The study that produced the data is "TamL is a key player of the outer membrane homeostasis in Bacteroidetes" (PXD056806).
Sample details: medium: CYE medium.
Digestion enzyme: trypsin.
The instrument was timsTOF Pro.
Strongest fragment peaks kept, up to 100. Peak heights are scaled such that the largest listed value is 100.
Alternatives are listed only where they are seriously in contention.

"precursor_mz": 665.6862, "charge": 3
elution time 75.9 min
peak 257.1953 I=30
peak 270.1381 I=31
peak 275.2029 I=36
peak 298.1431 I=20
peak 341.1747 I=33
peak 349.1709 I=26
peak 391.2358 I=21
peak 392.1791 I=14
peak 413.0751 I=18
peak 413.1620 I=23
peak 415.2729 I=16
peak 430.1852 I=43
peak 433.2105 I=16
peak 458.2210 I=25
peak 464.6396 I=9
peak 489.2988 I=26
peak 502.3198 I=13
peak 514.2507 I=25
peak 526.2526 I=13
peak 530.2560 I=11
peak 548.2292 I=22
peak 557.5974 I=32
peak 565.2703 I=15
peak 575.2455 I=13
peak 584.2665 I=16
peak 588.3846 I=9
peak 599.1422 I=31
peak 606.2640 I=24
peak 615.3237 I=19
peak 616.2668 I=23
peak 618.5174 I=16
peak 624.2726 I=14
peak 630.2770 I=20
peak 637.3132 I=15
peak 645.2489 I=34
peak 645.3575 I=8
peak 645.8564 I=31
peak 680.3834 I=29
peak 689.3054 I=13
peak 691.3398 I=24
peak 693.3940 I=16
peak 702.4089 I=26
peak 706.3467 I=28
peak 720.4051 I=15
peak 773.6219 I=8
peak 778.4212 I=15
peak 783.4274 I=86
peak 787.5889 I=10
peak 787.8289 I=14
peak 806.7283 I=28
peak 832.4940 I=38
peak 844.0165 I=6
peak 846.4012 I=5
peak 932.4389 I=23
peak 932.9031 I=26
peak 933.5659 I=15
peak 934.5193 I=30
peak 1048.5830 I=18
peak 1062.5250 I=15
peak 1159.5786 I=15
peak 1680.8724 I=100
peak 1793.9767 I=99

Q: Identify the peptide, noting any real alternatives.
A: SNLDYLLENTPFVVDKK (99%)

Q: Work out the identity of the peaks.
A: 1680.8724 is y14; 1793.9767 is y15; 783.4274 is y13^2+; 430.1852 is b4; 832.4940 is y7; 275.2029 is y2; 257.1953 is y2-H2O; 706.3467 is b6; 489.2988 is y4; 458.2210 is internal-LENT; 413.1620 is b4-NH3; 298.1431 is b3-NH3; 693.3940 is y12-NH3^2+; 1062.5250 is b9; 1159.5786 is y10-NH3; 392.1791 is internal-LDY; 575.2455 is b5-H2O; 689.3054 is b6-NH3; 645.3575 is y11^2+

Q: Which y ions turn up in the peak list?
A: y2, y4, y7, y11, y13, y14 and y15.

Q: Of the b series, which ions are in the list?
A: b4, b6 and b9.